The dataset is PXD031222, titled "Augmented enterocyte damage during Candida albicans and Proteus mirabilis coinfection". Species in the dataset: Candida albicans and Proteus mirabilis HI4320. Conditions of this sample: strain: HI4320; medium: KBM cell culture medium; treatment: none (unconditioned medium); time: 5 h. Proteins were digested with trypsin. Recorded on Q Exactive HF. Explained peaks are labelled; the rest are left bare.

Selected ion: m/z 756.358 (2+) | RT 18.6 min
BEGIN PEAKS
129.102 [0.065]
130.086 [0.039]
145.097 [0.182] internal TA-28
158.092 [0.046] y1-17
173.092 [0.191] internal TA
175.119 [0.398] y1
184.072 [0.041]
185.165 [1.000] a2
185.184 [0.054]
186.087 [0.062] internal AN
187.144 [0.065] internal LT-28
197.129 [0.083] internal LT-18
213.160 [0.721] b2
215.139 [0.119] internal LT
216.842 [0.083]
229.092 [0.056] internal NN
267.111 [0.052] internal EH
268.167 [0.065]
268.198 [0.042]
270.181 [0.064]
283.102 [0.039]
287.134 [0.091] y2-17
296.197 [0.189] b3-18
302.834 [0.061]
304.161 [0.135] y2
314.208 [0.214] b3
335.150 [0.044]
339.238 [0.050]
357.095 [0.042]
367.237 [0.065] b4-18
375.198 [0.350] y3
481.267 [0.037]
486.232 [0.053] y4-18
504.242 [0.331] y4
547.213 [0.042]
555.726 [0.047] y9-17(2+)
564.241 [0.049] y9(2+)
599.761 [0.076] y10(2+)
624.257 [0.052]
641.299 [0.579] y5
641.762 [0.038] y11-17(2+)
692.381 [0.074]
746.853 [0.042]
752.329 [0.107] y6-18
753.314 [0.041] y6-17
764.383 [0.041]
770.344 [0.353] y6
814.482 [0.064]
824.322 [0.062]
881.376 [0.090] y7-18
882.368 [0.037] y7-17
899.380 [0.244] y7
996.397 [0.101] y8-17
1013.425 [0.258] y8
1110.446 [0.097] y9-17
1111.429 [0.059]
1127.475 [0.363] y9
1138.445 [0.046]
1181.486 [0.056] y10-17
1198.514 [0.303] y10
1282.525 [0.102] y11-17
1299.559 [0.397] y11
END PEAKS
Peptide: VLTANNEEHEAER
Estimated probability: 0.99
Alternative assignments: -
Chemical formula: C61H98N20O25; Calculated mass: 1510.7012 Da; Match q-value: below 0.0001; Protein: ATP-dependent DNA helicase Rep (rep, B4F1V1); Position in protein: 314-326; Protein's organism: Proteus mirabilis; Stretches of unproven order: V1-L2